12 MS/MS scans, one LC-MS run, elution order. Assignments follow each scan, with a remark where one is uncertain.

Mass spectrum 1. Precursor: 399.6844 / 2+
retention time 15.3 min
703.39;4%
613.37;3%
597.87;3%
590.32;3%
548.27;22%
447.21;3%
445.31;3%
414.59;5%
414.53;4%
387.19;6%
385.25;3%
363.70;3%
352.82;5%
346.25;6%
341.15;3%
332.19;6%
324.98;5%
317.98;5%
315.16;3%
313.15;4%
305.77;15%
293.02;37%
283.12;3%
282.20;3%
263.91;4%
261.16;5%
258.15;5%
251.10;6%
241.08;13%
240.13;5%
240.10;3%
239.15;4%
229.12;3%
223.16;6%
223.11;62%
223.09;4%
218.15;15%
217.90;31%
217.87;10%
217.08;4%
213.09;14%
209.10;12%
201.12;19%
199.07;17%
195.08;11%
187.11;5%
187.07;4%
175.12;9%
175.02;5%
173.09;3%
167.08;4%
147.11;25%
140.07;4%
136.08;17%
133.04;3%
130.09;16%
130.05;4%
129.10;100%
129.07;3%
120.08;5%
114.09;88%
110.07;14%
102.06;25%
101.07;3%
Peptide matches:
- SYTDANK 0.85
Precursor mass error: -1.6 ppm | Backbone bonds with an ion: 5 of 6 | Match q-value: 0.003
Matched peaks:
- 147.11: y1+
- 261.16: y2+
- 332.19: y3+
- 447.21: y4+
- 548.27: y5+
- 251.10: b2+
- 129.10: y1-H2O+
- 130.09: y1-NH3+
- 315.16: y3-NH3+
- 223.11: a2+
- 136.08: Y immonium

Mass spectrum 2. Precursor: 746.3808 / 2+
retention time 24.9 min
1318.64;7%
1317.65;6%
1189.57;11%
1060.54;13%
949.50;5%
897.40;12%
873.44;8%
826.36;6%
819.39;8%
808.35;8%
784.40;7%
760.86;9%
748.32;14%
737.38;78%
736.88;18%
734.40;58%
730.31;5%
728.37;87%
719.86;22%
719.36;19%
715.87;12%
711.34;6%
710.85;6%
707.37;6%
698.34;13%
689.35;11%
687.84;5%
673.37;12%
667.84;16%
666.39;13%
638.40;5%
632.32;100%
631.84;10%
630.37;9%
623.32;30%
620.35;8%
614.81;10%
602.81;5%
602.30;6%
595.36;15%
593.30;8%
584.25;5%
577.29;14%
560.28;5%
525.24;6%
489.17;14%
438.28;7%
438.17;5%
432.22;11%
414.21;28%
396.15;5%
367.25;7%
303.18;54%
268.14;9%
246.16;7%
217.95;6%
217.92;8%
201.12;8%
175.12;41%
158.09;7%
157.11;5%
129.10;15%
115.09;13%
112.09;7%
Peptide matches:
- VEPLRAELQEGAR with an aluminium ion in place of three protons (+23.958 Da) (unlocalised) 0.90
Matched peaks:
- 175.12: y1+
- 246.16: y2+
- 303.18: y3+
- 432.22: y4+
- 560.28: y5+
- 673.37: y6+
- 826.36: y7+
- 897.40: y8+
- 632.32: y11++
- 595.36: b5+
- 666.39: b6+
- 819.39: b7+
- 1060.54: b9+
- 1189.57: b10+
- 1317.65: b12+
- 157.11: y1-H2O+
- 158.09: y1-NH3+
- 414.21: y4-H2O+
- 808.35: y7-H2O+
- 623.32: y11-H2O++
- 687.84: y12-H2O++
- 201.12: a2+
- 638.40: a6+
- 737.38: parent-H2O++
- 367.25: PLR internal
- 438.28: PLRA internal
- 112.09: R-NH3 immonium
- 1318.64: b12+ isotope

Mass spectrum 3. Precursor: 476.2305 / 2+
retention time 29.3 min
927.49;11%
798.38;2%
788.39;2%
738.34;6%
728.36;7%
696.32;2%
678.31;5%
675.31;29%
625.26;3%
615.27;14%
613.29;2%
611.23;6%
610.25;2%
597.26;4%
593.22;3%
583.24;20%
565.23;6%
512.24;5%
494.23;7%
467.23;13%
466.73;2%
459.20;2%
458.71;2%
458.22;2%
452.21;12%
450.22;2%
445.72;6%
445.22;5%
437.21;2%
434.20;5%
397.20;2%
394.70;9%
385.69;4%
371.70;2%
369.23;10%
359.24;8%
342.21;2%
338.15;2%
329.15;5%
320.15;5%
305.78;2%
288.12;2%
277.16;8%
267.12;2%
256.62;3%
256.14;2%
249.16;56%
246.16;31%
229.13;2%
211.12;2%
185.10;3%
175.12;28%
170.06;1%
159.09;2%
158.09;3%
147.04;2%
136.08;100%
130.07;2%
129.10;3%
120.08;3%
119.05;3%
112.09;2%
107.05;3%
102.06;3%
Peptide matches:
- YLYEIAR + an aluminium ion in place of three protons (+23.958 Da) (site open) 0.90
Matched peaks:
- 175.12: y1+
- 246.16: y2+
- 359.24: y3+
- 512.24: y4+
- 256.62: y4++
- 675.31: y5+
- 788.39: y6+
- 394.70: y6++
- 277.16: b2+
- 593.22: b4+
- 158.09: y1-NH3+
- 229.13: y2-NH3+
- 342.21: y3-NH3+
- 494.23: y4-H2O+
- 329.15: y5-H2O++
- 385.69: y6-H2O++
- 249.16: a2+
- 565.23: a4+
- 467.23: parent-H2O++
- 112.09: R-NH3 immonium
- 136.08: Y immonium

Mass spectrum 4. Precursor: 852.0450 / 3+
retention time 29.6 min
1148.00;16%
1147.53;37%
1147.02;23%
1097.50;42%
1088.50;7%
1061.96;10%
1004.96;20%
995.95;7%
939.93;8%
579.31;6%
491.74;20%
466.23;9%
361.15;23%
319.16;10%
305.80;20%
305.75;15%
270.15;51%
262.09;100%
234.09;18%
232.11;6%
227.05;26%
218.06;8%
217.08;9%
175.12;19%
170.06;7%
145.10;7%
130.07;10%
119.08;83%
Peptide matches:
- TC[Carbamidomethyl]VADESAENC[Carbamidomethyl]DKSLH[Carbamidomethyl]TLFGDK 0.15
- TC[Carbamidomethyl]VADESAENC[Carbamidomethyl]DK[Carbamidomethyl]SLHTLFGDK 0.10
- TC[Carbamidomethyl]VADESAE[Carbamidomethyl]NC[Carbamidomethyl]DKSLHTLFGDK 0.05
Matched peaks (best match):
- 319.16: y3+
- 466.23: y4+
- 579.31: y5+
- 939.93: y16++
- 1061.96: y18++
- 1097.50: y19++
- 262.09: b2+
- 361.15: b3+
- 1147.02: b20++
- 995.95: y17-NH3++
- 1088.50: y19-H2O++
- 234.09: a2+
- 217.08: ES internal

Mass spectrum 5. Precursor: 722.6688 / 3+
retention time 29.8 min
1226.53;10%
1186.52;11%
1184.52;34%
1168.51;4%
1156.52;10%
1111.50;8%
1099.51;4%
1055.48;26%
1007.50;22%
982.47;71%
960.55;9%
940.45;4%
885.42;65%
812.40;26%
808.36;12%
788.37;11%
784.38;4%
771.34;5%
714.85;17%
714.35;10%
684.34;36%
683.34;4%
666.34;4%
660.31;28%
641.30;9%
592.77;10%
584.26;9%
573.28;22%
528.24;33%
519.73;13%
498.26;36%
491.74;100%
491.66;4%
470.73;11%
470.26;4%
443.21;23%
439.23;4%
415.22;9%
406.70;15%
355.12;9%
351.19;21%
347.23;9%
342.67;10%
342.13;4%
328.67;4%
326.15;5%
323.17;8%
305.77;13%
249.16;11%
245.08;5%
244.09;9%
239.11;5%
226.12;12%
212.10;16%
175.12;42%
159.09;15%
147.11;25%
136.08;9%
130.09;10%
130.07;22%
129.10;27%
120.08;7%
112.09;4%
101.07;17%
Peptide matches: no reliable match

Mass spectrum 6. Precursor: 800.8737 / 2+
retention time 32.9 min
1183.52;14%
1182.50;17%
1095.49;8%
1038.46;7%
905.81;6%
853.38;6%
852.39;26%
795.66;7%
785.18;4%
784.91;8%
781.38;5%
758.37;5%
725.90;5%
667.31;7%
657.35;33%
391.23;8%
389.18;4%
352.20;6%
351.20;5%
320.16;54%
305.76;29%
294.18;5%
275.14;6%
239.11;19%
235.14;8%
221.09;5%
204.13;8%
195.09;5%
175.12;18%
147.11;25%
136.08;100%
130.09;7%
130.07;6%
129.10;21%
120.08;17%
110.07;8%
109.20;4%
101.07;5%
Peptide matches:
- VGYVSGWGQSD[Carbamidomethyl]NFK 0.70
Matched peaks:
- 147.11: y1+
- 294.18: y2+
- 667.31: y5+
- 852.39: y7+
- 1038.46: y8+
- 1095.49: y9+
- 320.16: b3+
- 130.09: y1-NH3+
- 129.10: a2+
- 221.09: GY internal
- 101.07: Q immonium
- 120.08: F immonium
- 136.08: Y immonium

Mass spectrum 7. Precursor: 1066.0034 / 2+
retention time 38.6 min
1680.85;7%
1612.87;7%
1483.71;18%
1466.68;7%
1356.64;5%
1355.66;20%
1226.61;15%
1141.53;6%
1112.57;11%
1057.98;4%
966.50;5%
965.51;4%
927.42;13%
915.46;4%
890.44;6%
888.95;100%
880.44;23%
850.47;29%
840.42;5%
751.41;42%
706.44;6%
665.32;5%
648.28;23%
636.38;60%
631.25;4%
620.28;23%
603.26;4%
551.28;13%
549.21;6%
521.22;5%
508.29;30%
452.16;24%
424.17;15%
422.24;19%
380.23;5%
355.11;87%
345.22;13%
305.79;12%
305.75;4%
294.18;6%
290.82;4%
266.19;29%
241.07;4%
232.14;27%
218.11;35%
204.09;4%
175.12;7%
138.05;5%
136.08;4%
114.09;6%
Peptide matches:
- LEEC[Carbamidomethyl]YVTEIDQDKYAVR 0.45
Matched peaks:
- 175.12: y1+
- 345.22: y3+
- 508.29: y4+
- 636.38: y5+
- 751.41: y6+
- 136.08: Y immonium

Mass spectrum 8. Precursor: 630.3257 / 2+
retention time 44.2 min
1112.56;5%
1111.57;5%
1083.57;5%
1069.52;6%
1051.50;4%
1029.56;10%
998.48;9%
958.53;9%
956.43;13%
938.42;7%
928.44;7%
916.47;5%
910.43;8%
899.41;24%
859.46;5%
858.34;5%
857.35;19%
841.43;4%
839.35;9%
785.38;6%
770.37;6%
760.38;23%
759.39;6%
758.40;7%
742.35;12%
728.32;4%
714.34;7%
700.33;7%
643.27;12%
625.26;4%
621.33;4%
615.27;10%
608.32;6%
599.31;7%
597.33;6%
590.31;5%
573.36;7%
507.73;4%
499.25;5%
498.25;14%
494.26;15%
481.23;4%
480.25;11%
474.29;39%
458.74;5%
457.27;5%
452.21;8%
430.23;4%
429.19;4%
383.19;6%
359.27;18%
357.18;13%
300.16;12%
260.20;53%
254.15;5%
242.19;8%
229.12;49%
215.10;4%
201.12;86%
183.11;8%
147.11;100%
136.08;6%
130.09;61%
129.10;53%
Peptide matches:
- DLATVYVDVLK plus an aluminium ion in place of three protons (+23.958 Da), site not determined 0.90
Matched peaks:
- 147.11: y1+
- 260.20: y2+
- 359.27: y3+
- 498.25: y4+
- 760.38: y6+
- 859.46: y7+
- 430.23: y7++
- 229.12: b2+
- 300.16: b3+
- 129.10: y1-H2O+
- 130.09: y1-NH3+
- 242.19: y2-H2O+
- 383.19: b4-H2O+
- 201.12: a2+
- 621.33: parent-H2O++
- 136.08: Y immonium

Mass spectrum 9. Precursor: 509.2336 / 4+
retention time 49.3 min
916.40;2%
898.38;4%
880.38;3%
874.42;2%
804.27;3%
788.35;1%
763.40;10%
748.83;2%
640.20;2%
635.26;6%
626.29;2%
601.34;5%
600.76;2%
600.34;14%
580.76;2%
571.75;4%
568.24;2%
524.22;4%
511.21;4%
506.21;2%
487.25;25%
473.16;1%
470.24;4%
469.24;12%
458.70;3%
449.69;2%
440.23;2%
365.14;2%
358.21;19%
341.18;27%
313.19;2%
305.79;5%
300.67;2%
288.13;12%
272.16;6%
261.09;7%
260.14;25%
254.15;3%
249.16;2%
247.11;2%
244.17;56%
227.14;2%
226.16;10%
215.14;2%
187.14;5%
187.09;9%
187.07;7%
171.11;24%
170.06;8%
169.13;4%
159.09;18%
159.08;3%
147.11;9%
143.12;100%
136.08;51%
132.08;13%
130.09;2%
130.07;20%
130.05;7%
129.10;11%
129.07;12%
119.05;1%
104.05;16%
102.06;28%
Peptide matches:
- GITWGEETLMEYLENPK, carrying an aluminium ion in place of three protons (+23.958 Da) at an undetermined site 0.90
Matched peaks:
- 147.11: y1+
- 244.17: y2+
- 358.21: y3+
- 487.25: y4+
- 600.34: y5+
- 300.67: y5++
- 763.40: y6+
- 916.40: y7+
- 458.70: y7++
- 524.22: y8++
- 580.76: y9++
- 171.11: b2+
- 272.16: b3+
- 129.10: y1-H2O+
- 130.09: y1-NH3+
- 226.16: y2-H2O+
- 227.14: y2-NH3+
- 341.18: y3-NH3+
- 469.24: y4-H2O+
- 898.38: y7-H2O+
- 449.69: y7-H2O++
- 254.15: b3-H2O+
- 440.23: b4-H2O+
- 626.29: b6-H2O+
- 143.12: a2+
- 159.08: GE-CO internal
- 187.07: GE internal
- 187.14: IT-CO internal
- 215.14: IT internal
- 260.14: TW-CO internal
- 288.13: TW internal
- 102.06: E immonium
- 104.05: M immonium
- 136.08: Y immonium
- 159.09: W immonium

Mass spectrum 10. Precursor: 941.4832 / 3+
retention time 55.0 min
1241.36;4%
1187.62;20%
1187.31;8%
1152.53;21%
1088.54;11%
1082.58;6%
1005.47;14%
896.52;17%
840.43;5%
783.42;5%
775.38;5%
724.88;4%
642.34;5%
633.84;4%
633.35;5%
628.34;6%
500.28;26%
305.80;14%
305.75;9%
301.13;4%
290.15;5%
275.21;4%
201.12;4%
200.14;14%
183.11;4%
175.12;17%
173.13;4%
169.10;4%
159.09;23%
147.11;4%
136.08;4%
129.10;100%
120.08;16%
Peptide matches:
- VRIGLEDIWNSLSSVFTEM[Oxidation]QPIDR at M+1 0.90
Backbone bonds with an ion: 9 of 23 | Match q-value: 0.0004
Matched peaks:
- 175.12: y1+
- 290.15: y2+
- 500.28: y4+
- 628.34: y5+
- 775.38: y6+
- 1005.47: y8+
- 1152.53: y9+
- 896.52: b8+
- 642.34: b11++
- 1088.54: b19-H2O++
- 173.13: SL-CO internal
- 183.11: SL-H2O internal
- 201.12: SL internal
- 301.13: WN internal
- 120.08: F immonium
- 159.09: W immonium

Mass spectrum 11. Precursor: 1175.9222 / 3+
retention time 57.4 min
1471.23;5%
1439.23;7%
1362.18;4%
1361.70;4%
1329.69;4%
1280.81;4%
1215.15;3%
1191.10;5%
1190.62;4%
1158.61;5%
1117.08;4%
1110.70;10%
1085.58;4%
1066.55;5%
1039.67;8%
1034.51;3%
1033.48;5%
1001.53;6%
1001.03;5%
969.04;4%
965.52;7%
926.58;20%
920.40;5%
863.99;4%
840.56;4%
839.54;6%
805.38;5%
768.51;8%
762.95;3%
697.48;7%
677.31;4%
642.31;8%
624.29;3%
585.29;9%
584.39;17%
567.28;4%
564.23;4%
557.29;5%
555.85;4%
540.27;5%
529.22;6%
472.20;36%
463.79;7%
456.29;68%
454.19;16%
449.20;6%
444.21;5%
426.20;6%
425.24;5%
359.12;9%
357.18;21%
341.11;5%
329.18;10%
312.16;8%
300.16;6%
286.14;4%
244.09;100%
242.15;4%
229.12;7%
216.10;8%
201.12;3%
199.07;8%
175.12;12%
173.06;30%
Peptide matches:
- DGAIDLGYDLLM[Dioxidation]TMAGMSGGPM[Oxidation]GLAISAALKPALR 0.30
- DGAIDLGYDLLMTMAGM[Dioxidation]SGGPM[Oxidation]GLAISAALKPALR 0.25
- DGAIDLGYDLLMTM[Dioxidation]AGMSGGPM[Oxidation]GLAISAALKPALR 0.25
Matched peaks (best match):
- 175.12: y1+
- 456.29: y4+
- 584.39: y5+
- 697.48: y6+
- 768.51: y7+
- 839.54: y8+
- 926.58: y9+
- 463.79: y9++
- 1039.67: y10+
- 1110.70: y11+
- 555.85: y11++
- 1280.81: y13+
- 762.95: y15++
- 1471.23: y29++
- 173.06: b2+
- 244.09: b3+
- 357.18: b4+
- 472.20: b5+
- 585.29: b6+
- 642.31: b7+
- 805.38: b8+
- 920.40: b9+
- 1033.48: b10+
- 1439.23: y29-CH4SO++
- 454.19: b5-H2O+
- 567.28: b6-H2O+
- 624.29: b7-H2O+
- 216.10: a3+
- 329.18: a4+
- 444.21: a5+
- 557.29: a6+
- 201.12: IS internal
- 229.12: ID internal
- 242.15: GAI internal
- 286.14: DLG internal
- 300.16: AID internal
- 449.20: DLGY internal

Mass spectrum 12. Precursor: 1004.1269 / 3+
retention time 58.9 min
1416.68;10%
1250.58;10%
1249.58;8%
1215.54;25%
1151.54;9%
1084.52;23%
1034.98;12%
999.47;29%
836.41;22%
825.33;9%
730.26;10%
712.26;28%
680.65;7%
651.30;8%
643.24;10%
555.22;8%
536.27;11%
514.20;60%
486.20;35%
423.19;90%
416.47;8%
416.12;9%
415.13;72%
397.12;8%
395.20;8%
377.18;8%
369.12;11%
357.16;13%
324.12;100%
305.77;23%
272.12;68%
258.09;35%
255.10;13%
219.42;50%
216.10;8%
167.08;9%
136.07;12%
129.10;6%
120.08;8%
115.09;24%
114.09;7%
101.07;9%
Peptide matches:
- [Formyl]-EPC[Carbamidomethyl]VESLVSQYFQTVTDYGKDLM[Oxidation]EK 0.90
Precursor mass error: -1.2 ppm | Backbone bonds with an ion: 13 of 24 | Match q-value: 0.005
Matched peaks:
- 423.19: y3+
- 536.27: y4+
- 651.30: y5+
- 836.41: y7+
- 999.47: y8+
- 1215.54: y10+
- 1034.98: y17++
- 1084.52: y18++
- 255.10: b2+
- 415.13: b3+
- 514.20: b4+
- 643.24: b5+
- 730.26: b6+
- 129.10: y1-H2O+
- 397.12: b3-H2O+
- 712.26: b6-H2O+
- 825.33: b7-H2O+
- 486.20: a4+
- 216.10: SQ internal
- 258.09: PC[Carbamidomethyl] internal
- 357.16: PC[Carbamidomethyl]V internal
- 101.07: Q immonium
- 120.08: F immonium
- 136.07: Y immonium

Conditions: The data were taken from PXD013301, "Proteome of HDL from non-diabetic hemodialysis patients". The sample derives from Homo sapiens. The study characterises the protein composition of HDL particles isolated from plasma of non-diabetic hemodialysis patients and compares it with HDL from healthy potential kidney donors. Label-free quantification identifies HDL proteins that are more or less abundant in hemodialysis patients. Digestion was done with trypsin. Mass spectrometer: Q Exactive.